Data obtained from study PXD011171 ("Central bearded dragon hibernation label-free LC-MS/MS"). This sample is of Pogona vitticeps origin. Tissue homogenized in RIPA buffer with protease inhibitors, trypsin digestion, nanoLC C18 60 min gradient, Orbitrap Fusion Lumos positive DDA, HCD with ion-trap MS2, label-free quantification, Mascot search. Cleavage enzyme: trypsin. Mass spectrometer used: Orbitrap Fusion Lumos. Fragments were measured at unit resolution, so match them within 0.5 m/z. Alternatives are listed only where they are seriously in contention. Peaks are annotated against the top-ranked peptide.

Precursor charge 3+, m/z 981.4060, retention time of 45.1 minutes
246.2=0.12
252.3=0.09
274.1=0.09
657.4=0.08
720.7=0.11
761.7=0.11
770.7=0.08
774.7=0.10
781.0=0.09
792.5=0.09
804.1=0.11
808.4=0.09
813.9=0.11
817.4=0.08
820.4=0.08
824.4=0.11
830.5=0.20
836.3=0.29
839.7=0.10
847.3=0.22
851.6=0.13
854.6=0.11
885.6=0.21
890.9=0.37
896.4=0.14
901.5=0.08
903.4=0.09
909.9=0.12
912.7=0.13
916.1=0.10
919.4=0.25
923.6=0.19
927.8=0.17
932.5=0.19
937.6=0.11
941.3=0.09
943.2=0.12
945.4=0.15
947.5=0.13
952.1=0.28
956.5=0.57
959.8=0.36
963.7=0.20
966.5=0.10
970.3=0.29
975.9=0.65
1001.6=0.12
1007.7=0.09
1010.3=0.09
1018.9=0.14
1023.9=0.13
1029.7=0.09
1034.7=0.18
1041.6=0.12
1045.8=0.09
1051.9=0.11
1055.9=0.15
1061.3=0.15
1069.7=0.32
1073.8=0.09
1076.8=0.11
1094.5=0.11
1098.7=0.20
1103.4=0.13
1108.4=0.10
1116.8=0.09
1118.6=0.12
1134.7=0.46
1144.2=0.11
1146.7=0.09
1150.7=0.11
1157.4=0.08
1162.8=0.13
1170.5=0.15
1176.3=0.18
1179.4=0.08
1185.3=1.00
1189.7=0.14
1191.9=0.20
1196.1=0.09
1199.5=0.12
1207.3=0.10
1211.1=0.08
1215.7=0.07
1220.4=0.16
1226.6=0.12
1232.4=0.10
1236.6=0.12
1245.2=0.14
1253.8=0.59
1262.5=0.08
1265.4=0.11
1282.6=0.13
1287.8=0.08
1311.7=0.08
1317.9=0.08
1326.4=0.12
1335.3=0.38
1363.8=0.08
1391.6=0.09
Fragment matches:
ion	m/z
y8	1001.6
y17^2	1041.6
y18^2 +G	1069.7
y20^2 +TE	1185.3
y21^2 +H	1253.8
y22^2 +Y	1335.3
y23^2 +L	1391.6
b2 +C(+57.02)L	274.1
b20^2	1220.4
y7-H2O	820.4
a2	246.2
y19^2 or b18^2	1134.7
First choice: C(+57.02)LYHTEGDQC(+57.02)QFC(+57.02)QGGYYGDATRR [very high]
Modified residues: carbamidomethylation on C1, carbamidomethylation on C10 and carbamidomethylation on C13
Chemical formula: C122H176N38O42S3
Monoisotopic mass: 2941.1966 Da
Mass error: -0.2 ppm
Cleavages seen: 8 of 23
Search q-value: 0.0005
Protein's organism: Pogona vitticeps
Precursor neutral mass: 2941.196 Da
Residues the ladder does not order: T5-E6, D8-G16, Y17-D20, A21-R24